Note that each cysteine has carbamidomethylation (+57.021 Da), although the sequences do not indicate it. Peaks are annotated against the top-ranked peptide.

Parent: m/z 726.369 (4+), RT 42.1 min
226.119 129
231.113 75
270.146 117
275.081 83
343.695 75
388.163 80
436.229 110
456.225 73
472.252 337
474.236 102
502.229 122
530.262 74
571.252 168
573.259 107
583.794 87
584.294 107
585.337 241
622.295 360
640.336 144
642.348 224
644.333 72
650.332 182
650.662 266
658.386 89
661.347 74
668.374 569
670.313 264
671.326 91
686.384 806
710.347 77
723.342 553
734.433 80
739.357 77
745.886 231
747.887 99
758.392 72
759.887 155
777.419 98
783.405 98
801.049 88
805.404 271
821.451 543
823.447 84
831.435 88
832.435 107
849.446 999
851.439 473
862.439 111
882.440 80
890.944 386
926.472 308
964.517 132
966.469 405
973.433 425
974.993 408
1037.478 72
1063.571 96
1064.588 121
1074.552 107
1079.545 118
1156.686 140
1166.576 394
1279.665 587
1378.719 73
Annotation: no assignments
First choice: unidentified

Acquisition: Taxonomy: Homo sapiens. Enzyme used for proteolysis: trypsin. Instrument: Q Exactive HF, HCD.